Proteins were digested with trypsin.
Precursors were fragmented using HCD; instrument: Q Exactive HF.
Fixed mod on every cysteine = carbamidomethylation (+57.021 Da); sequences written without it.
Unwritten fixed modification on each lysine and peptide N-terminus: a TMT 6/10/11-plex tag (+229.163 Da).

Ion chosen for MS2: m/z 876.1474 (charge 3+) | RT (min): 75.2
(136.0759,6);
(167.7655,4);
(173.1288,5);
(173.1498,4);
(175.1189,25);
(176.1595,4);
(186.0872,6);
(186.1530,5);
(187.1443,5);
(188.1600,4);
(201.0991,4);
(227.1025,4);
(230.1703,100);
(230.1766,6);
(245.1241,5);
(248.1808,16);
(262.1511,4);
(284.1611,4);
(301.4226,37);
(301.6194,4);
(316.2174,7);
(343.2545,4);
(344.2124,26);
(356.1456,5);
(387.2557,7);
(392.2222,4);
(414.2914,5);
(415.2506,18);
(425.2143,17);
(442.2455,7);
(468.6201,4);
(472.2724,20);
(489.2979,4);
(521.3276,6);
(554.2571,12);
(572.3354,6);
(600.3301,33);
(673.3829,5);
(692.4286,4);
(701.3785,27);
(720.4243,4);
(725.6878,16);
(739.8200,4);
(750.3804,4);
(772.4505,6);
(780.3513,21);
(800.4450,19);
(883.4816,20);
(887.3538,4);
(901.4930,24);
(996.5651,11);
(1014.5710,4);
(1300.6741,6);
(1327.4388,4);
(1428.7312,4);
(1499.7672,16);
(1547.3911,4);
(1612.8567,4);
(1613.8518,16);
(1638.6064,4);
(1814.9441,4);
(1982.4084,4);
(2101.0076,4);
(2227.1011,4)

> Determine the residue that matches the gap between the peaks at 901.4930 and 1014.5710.
That is a gap of 113.0780, so it matches leucine or isoleucine (L/I) (residue mass 113.0841).

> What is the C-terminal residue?
R (arginine).

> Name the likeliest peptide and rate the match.
NAGQTVTIIAQYKPEEYSR (confident, 99%)

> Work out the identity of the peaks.
175.1189 (y1), 262.1511 (y2), 425.2143 (y3), 554.2571 (y4), 780.3513 (y6), 1300.6741 (y8), 1428.7312 (y9), 1499.7672 (y10), 1612.8567 (y11), 344.2124 (b1), 415.2506 (b2), 472.2724 (b3), 600.3301 (b4), 701.3785 (b5), 800.4450 (b6), 901.4930 (b7), 1014.5710 (b8), 245.1241 (y2-17), 883.4816 (b7-18), 996.5651 (b8-18), 316.2174 (a1), 387.2557 (a2), 572.3354 (a4), 673.3829 (a5), 772.4505 (a6), 186.0872 (internal GQ), 227.1025 (internal PE), 356.1456 (internal PEE), 521.3276 (internal YK), 720.4243 (internal AQYK), 136.0759 (immonium Y), 230.1703 (whole tag)

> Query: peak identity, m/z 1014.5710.
The identity of the m/z 1014.5710 peak is b8: the first 8 residues (NAGQTVTI), charge 1+.